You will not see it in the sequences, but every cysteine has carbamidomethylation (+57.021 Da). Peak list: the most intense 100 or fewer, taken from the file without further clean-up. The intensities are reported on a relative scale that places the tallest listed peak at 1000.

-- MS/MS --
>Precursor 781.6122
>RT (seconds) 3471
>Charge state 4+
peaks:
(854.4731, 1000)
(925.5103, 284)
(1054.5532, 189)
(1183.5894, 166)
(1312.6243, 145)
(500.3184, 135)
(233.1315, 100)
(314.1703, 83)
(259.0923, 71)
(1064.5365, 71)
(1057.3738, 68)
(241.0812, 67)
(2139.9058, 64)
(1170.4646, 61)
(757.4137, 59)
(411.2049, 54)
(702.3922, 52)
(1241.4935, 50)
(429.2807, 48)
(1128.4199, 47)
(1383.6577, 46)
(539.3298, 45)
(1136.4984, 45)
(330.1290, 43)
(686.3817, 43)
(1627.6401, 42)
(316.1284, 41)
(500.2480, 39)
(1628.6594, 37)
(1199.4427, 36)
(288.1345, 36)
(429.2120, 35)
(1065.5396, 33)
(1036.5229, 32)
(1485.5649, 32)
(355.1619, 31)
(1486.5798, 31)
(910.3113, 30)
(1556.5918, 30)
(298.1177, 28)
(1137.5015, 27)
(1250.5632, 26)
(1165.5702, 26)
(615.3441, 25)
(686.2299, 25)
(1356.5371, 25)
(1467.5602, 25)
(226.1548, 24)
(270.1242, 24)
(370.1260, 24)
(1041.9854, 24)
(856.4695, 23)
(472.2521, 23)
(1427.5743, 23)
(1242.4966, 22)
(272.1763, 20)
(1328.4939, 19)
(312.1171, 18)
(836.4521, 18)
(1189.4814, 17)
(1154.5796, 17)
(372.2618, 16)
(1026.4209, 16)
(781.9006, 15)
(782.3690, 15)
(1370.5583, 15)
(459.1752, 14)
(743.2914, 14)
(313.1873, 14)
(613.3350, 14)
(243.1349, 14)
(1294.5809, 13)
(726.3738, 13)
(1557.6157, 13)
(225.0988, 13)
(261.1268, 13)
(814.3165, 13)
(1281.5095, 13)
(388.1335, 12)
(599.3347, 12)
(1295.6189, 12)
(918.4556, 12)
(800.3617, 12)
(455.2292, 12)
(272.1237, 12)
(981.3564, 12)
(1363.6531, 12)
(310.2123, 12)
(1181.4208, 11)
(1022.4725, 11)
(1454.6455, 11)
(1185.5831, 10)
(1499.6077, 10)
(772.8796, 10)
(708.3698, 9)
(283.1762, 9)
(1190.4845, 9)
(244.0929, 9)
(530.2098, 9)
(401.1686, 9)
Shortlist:
- AIEWLFSHPDDDGADAAEEEAPAADAGPKK, 99%
Mods: none
Chemical formula: C136H199N35O50
Theoretical neutral mass: 3122.4105 Da
Matched intensity: 67%
From protein: Ubiquitin carboxyl-terminal hydrolase (SMACR_09023, A0A8S8ZXH7)
Position in protein: 686-715
Protein's organism: Sordaria macrospora
Measured neutral mass: 3122.420 Da
Residues the ladder does not order: A1-E3, F6-H8, P9-A16, P28-K30
Fragment annotation:
y9: 854.47
y10: 925.51
y11: 1054.55
y12: 1183.59
y13: 1312.62
y5: 500.32
b3: 314.17
int EE: 259.09
int EE-H2O: 241.08
y22: 2139.91
y8: 757.41
int IEW-H2O: 411.20
y4: 429.28
y14: 1383.66
int AEE: 330.13
y7: 686.38
int EW: 316.13
b4: 500.25
int EW-CO: 288.13
int IEW: 429.21
y11-H2O: 1036.52
int PAAD: 355.16
int EW-H2O: 298.12
y12-H2O: 1165.57
y6: 615.34
int PK: 226.15
int EEE-H2O: 370.13
a4: 472.25
int AEE-H2O: 312.12
y9-H2O: 836.45
y3: 372.26
b19-H2O^2+: 1026.42
b5: 613.34
int IE: 243.13
int SH: 225.10
int EEE: 388.13
y13-NH3: 1295.62
int AAE: 272.12
int GPK: 283.18
int DGA: 244.09
int AAEE: 401.17

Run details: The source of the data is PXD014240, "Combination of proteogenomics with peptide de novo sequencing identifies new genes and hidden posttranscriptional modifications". In terms of species, the sample is from Sordaria macrospora. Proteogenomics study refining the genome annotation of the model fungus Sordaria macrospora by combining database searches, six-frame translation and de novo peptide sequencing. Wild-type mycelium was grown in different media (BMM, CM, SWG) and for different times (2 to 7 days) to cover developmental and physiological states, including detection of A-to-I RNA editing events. Sample conditions: strain: R19027 (wild type); genotype: wild type; genome: PRJNA391581; material: mycelium; time: 7 days; medium: BMM liquid medium; method: trypsin digestion, pH 8. Enzymatic digestion was performed using trypsin.